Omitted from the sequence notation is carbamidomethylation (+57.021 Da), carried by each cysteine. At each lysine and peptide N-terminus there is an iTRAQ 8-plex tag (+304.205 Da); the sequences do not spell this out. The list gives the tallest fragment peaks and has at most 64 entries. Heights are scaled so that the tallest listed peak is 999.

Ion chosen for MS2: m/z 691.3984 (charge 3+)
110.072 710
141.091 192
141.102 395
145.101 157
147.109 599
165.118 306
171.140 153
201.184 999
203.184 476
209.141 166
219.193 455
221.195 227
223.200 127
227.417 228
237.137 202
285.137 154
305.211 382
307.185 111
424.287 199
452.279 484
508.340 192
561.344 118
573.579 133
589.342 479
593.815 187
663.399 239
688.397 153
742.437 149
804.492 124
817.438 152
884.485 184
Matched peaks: 508.340 is y2, 742.437 is y8²⁺, 452.279 is b1, 589.342 is b2, 688.397 is b3, 817.438 is b4, 424.287 is a1, 561.344 is a2, 110.072 is imm. H, 305.211 is cleaved tag
Best hit: FHVEEEGKGK
How sure: 98%
Alternative assignments: none
Modifications: only the fixed ones | Chemical formula: C72[13C]21H150N23[15N]3O26 | Share of listed intensity explained: 34% | Backbone bonds with an ion: 5 of 9 | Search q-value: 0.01 | Protein: Phosphoglycerate kinase (PGK1, A0A452E122) | Residues: 131-140 | Taxon: Capra hircus | Observed mass: 2071.173 Da | Residues whose order the peaks leave open: E5-K8, G9-K10

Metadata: Species: Capra hircus. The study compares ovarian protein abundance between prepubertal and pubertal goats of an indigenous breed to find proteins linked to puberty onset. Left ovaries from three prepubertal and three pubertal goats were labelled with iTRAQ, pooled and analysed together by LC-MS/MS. Sample conditions: strain: Anhui white goat; material: ovary; itraq mix: prepubertal and pubertal ovaries. Enzymatic digestion was performed using trypsin. The data come from Q Exactive HF.